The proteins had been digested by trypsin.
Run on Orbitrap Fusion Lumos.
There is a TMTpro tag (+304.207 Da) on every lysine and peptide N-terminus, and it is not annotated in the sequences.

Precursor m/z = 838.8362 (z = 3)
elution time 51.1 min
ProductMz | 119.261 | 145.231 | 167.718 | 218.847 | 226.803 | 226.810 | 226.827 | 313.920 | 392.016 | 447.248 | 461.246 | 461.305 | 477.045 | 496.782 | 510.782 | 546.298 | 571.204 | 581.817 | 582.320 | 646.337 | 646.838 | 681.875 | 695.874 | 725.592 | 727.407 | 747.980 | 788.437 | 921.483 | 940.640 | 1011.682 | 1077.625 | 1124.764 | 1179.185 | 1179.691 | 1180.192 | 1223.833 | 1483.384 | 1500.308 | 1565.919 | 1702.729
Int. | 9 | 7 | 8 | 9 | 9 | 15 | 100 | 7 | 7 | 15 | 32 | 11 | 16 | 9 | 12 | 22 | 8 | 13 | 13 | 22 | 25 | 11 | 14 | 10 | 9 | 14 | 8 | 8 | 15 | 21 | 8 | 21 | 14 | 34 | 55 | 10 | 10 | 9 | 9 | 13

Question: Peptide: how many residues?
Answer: Peptide length = 16 residues.

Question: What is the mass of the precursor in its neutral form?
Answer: Mass (neutral) 2513.487 Da, computed as (m/z − 1.00728) × 3.

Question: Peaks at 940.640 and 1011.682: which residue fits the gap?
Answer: The separation is 71.042, consistent with alanine (A) at residue mass 71.037.

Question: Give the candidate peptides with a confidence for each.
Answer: GVHEGHVAAEVIAGKK
Assignment confidence: 99%

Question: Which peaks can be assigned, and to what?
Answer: 940.640 y3; 1011.682 y4; 1124.764 y5; 1223.833 y6; 747.980 y9 2+; 461.305 b2; 727.407 b4; 921.483 b6; 461.246 b6 2+; 510.782 b7 2+; 546.298 b8 2+; 581.817 b9 2+; 646.337 b10 2+; 695.874 b11 2+; 582.320 b9 2+ 13C; 646.838 b10 2+ 13C

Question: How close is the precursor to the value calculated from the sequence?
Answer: The deviation from the calculated m/z of 838.8373 is -1.3 ppm.

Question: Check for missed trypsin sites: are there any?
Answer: 1 in total, after K15.

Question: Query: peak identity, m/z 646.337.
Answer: The ion at m/z 646.337 is b10 2+, corresponding to the first 10 residues (GVHEGHVAAE), charge 2+.